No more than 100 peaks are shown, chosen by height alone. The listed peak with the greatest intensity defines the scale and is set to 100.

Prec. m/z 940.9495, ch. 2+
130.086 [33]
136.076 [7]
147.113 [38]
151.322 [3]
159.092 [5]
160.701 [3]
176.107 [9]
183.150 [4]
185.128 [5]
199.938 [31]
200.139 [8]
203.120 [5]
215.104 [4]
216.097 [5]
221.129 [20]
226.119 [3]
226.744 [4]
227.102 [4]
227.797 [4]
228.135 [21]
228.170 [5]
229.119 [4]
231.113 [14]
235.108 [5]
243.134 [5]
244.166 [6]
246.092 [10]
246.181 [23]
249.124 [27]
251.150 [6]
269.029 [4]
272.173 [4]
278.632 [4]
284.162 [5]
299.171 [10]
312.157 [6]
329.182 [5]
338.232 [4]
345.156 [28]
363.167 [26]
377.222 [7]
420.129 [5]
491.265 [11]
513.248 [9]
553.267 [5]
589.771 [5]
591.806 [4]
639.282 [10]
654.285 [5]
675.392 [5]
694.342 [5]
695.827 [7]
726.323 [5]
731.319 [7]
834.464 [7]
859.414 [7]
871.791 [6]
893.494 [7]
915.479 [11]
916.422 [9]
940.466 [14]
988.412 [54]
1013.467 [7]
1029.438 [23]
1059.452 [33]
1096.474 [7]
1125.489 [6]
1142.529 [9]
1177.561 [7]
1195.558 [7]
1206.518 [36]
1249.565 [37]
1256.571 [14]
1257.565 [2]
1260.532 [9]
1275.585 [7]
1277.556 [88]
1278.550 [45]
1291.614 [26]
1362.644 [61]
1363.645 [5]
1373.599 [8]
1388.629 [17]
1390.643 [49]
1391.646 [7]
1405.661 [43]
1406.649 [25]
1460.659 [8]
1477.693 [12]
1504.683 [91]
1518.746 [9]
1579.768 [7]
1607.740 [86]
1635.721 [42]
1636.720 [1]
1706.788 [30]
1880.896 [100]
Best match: FTNLNNFDAFAINMVK and a sodium ion in place of a proton (+21.982 Da), position not fixed by the fragments
Estimated probability: 90%
Other contenders: none close
Observed mass: 1879.884 Da
Assigned peaks: 147.113 y1 | 246.181 y2 | 377.222 y3 | 491.265 y4 | 675.392 y6 | 893.494 y8 | 1177.561 y10 | 1291.614 y11 | 1405.661 y12 | 1518.746 y13 | 249.124 b2 | 363.167 b3 | 988.412 b8 | 1059.452 b9 | 1206.518 b10 | 1277.556 b11 | 1390.643 b12 | 1504.683 b13 | 1635.721 b14 | 130.086 y1-NH3 | 228.170 y2-H2O | 1013.467 y9-NH3 | 1388.629 y12-NH3 | 231.113 b2-H2O | 345.156 b3-H2O | 1260.532 b11-NH3 | 221.129 a2 | 1249.565 a11 | 1362.644 a12 | 1607.740 a14 | 1880.896 prec | 185.128 int. AI | 200.139 int. NL-CO | 216.097 int. TN | 228.135 int. NL | 246.092 int. NM | 299.171 int. AIN | 329.182 int. TNL | 1278.550 b11 iso1 | 1363.645 a12 iso1 | 1391.646 b12 iso1 | 1636.720 b14 iso1

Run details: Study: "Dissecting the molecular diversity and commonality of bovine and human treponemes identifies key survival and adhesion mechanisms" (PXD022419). Experimental condition: organism: Treponema phagedenis; material: cell pellet. The digestion used trypsin. The spectra were recorded on Q Exactive.